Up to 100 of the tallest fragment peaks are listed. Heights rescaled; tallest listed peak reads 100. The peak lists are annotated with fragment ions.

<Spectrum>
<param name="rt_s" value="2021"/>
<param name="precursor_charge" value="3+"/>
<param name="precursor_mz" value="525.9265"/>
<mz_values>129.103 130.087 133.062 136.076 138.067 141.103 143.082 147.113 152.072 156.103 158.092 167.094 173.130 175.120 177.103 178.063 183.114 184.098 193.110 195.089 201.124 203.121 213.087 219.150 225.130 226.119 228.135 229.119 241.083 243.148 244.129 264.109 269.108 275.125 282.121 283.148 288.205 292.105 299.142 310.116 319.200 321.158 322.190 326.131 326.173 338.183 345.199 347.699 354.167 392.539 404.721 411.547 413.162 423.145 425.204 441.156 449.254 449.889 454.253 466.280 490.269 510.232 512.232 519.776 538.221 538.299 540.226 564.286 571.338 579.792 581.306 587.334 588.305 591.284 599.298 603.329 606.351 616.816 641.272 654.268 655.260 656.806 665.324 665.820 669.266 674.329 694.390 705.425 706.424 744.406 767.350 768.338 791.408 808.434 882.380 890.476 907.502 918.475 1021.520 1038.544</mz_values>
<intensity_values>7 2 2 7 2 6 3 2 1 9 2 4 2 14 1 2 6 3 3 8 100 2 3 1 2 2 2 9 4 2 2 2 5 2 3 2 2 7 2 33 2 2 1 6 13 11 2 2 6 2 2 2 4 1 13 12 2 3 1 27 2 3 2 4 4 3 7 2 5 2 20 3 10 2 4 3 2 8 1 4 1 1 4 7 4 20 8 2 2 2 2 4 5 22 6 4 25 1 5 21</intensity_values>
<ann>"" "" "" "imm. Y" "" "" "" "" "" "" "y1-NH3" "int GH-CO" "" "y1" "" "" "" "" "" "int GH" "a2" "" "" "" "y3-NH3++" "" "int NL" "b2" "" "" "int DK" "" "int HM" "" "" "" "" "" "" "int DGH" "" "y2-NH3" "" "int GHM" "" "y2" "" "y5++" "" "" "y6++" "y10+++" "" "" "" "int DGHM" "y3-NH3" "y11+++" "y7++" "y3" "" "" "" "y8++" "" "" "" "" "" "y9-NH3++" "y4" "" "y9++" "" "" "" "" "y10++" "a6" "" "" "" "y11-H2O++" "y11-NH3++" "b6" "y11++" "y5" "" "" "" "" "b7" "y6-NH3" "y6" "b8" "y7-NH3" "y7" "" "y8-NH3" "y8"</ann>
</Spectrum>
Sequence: DIDGHMVNLDKYR
Est. probability: 99%
Runners-up: -
Modified residues: none | Calculated mass: 1574.7511 Da | Bonds covered: 11 of 12 | Protein match: Phospholipid hydroperoxide glutathione peroxidase GPX4 (GPX4, P36969) | Protein's organism: Homo sapiens | Order not shown by the fragments: D1-I2

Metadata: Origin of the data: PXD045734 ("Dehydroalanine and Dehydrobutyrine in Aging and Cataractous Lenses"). The sample was prepared from Homo sapiens. Sample conditions: material: lens fiber cells; extract: urea-insoluble fraction; lens region: outer nucleus. Digestion protease: trypsin. Acquisition details: instrument Q Exactive, fragmentation HCD.